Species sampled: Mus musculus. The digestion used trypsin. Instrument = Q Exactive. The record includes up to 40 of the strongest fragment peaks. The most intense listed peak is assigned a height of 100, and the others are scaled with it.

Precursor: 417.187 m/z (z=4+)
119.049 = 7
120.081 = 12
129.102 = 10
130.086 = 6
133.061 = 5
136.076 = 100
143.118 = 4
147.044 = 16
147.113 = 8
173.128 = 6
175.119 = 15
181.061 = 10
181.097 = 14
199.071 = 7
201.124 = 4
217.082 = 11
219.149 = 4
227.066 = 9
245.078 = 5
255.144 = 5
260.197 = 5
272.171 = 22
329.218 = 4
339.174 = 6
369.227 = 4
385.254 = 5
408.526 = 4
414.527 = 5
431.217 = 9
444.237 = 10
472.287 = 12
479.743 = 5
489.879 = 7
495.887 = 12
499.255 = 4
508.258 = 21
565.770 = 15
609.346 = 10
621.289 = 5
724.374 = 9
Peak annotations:
  175.119 y1 +R
  272.171 y2 +P
  385.254 y3 +L
  472.287 y4 +S
  609.346 y5 +H
  724.374 y6 +D
  431.217 y7(2+) +H
  479.743 y8(2+) +P
  508.258 y9(2+) +G
  339.174 y9(3+)
  565.770 y10(2+) +D
  255.144 y2-NH3
  499.255 y9-H2O(2+)
  621.289 y11-H2O(2+)
  173.128 int(SL-CO)
  201.124 int(SL)
  217.082 int(DE-CO)
  227.066 int(DE-H2O)
  245.078 int(DE)
  136.076 Imm-Y
Match: YQDEDGPHDHSLPR
Estimated probability: 0.99
Elemental formula: C70H100N22O26; Intensity explained: 64%; Precursor neutral mass: 1664.719 Da; Stretches of unproven order: Y1-E4